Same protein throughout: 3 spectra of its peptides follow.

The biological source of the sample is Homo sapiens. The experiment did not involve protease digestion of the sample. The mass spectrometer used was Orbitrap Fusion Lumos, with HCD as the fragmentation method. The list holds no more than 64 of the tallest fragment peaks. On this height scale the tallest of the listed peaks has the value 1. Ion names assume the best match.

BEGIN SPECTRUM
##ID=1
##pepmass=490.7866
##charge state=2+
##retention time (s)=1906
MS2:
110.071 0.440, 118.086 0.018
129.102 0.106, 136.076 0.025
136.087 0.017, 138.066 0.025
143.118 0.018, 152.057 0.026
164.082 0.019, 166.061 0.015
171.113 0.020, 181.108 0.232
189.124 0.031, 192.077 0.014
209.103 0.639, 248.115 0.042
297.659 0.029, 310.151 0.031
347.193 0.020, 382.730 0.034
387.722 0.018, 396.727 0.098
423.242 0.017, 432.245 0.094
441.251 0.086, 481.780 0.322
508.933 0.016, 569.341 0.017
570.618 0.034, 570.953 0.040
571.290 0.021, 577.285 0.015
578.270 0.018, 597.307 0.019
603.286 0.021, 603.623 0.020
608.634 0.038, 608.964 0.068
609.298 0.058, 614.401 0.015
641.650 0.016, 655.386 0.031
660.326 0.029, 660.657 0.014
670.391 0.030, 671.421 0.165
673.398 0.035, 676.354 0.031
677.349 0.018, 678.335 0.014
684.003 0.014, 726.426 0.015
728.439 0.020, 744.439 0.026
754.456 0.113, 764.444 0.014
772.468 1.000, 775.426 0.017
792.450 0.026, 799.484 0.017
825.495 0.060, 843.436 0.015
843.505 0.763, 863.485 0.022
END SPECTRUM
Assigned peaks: y1 (118.086) | y2 (189.124) | y6 (614.401) | y7 (671.421) | y8 (772.468) | y9 (843.505) | b2 (209.103) | b3 (310.151) | b6^2+ (297.659) | b7^2+ (347.193) | b8 (792.450) | b8^2+ (396.727) | b9 (863.485) | b9^2+ (432.245) | y2-H2O (171.113) | y8-H2O (754.456) | y9-H2O (825.495) | b6-NH3 (577.285) | b7-NH3 (676.354) | b8-NH3 (775.426) | b8-H2O^2+ (387.722) | b9-H2O^2+ (423.242) | a2 (181.108) | p-H2O^2+ (481.780) | Imm-H (110.071)
Potential peptides:
* HATGARVVAV (99%)

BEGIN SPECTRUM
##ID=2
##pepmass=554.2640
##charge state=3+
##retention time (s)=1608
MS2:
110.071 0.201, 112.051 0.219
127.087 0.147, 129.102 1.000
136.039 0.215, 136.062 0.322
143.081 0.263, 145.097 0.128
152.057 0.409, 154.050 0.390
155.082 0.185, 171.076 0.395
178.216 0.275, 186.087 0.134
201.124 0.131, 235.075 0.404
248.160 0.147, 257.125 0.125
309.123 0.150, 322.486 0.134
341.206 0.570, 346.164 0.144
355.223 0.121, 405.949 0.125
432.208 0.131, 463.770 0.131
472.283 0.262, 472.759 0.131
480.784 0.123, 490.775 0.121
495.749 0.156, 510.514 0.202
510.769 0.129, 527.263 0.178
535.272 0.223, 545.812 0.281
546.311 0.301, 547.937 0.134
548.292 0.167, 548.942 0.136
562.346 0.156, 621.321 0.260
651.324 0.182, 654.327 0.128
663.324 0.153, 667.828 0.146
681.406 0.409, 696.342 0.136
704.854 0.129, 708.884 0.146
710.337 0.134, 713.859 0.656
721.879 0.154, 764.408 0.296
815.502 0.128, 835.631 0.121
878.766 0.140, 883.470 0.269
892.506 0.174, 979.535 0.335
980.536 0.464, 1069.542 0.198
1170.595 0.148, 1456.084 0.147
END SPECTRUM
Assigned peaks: y2 (248.160) | y6 (681.406) | y6^2+ (341.206) | y8 (883.470) | y9 (1069.542) | y9^2+ (535.272) | y10 (1170.595) | y11^2+ (621.321) | y13^2+ (713.859) | b2 (235.075) | y13-H2O^2+ (704.854) | b2-CH4SO (171.076) | internal GQA (257.125) | internal PHKAK (562.346) | Imm-H (110.071)
Potential peptides:
* SM[Oxidation]GQATWSDPHKAKT (99%)

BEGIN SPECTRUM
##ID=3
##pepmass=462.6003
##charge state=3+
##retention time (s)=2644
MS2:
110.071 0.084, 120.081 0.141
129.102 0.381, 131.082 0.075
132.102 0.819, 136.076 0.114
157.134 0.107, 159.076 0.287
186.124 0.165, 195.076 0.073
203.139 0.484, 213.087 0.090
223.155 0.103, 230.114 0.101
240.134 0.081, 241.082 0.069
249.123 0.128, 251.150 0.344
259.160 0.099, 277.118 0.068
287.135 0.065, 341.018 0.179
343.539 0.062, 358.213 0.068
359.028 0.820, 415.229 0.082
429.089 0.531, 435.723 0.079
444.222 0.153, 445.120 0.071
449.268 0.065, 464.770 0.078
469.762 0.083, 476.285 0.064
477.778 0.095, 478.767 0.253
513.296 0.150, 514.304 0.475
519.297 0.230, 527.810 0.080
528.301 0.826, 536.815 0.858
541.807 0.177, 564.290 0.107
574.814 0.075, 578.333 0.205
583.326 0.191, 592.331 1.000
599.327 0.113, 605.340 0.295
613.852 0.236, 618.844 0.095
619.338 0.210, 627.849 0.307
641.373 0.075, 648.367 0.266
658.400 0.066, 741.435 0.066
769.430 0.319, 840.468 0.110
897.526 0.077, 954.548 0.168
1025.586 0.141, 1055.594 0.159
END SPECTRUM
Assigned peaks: y1 (132.102) | y2 (203.139) | b2 (159.076) | b3 (230.114) | b4 (287.135) | b5 (415.229) | b11^2+ (478.767) | b12 (1055.594) | b12^2+ (528.301) | b13^2+ (592.331) | b14^2+ (627.849) | b11-H2O^2+ (469.762) | b12-H2O^2+ (519.297) | b13-H2O^2+ (583.326) | b14-H2O^2+ (618.844) | b14-NH3^2+ (619.338) | a2 (131.082) | internal GK (186.124)
Potential peptides:
* TGAGKGIGRGTVQAL (98%)

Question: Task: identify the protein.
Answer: L-xylulose reductase (DCXR, Q7Z4W1).

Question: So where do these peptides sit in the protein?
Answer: TGAGKGIGRGTVQAL (13-27), HATGARVVAV (28-37), SMGQATWSDPHKAKT (185-199).

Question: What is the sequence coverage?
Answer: 16% of the protein: 40 of 244 residues.